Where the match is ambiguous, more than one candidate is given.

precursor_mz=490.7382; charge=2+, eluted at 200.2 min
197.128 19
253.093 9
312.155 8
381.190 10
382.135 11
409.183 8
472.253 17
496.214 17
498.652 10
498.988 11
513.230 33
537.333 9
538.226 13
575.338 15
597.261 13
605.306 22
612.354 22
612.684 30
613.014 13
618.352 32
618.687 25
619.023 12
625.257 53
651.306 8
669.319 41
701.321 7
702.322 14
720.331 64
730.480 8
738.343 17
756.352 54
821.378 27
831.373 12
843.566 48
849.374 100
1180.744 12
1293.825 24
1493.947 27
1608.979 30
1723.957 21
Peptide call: (pyro)-QLSGVHDEL, 99%
PTMs: cyclisation to pyroglutamate on the N-terminus | Mass error: +0.8 ppm | Matched intensity: 48% | Measured neutral mass: 979.462 Da | Residues whose order the peaks leave open: Q1-L2, G4-V5
Peak identities: 513.230 -> y4 | 669.319 -> y6 | 756.352 -> y7 | 312.155 -> b3 | 605.306 -> b6 | 720.331 -> b7 | 849.374 -> b8 | 651.306 -> y6-H2O | 738.343 -> y7-H2O | 702.322 -> b7-H2O | 197.128 -> a2 | 821.378 -> a8 | 253.093 -> internal-HD | 381.190 -> internal-SGVH | 382.135 -> internal-HDE | 409.183 -> internal-GVHD

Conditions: Organism: Physcomitrium patens. Proteins were digested with trypsin. Instrument: LTQ Orbitrap Velos.